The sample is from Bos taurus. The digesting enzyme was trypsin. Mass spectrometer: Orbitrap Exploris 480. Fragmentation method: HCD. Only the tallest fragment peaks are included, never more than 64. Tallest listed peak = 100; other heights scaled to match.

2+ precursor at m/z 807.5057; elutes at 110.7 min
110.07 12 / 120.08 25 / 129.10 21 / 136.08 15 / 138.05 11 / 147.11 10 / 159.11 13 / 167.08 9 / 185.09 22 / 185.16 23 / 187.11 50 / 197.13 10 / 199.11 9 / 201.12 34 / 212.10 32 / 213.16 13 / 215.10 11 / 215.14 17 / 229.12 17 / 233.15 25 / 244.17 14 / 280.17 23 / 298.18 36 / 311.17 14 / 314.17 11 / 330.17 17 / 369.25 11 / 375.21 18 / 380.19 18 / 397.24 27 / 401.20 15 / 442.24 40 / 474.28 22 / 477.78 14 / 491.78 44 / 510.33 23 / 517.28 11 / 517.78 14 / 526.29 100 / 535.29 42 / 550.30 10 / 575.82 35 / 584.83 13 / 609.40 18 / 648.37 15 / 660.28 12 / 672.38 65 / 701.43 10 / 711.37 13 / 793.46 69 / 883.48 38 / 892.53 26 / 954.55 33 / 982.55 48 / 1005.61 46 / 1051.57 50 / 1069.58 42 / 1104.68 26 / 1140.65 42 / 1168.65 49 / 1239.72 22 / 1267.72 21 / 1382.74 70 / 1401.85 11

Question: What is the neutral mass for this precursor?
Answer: M = (m/z − 1.00728) × 2 = 1612.997 Da.

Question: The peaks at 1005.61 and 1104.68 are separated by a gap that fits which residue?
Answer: Delta = 99.07; match: valine (V) (residue mass 99.07).

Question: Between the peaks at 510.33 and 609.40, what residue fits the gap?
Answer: The gap is 99.07, which matches valine (V), residue mass 99.07.

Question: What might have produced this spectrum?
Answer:
  VLPSLVLVPLHTTPK - near certain

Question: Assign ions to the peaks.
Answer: [(110.07, "Imm-H"), (129.10, "y1-18"), (147.11, "y1"), (185.16, "a2"), (213.16, "b2"), (244.17, "y2"), (369.25, "a4"), (397.24, "b4"), (510.33, "b5"), (609.40, "b6"), (701.43, "y13(2+)"), (793.46, "y7"), (892.53, "y8"), (1005.61, "y9"), (1104.68, "y10"), (1401.85, "y13")]

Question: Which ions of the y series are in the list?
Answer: y1, y2, y7, y8, y9, y10 and y13.

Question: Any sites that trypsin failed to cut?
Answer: No site was missed.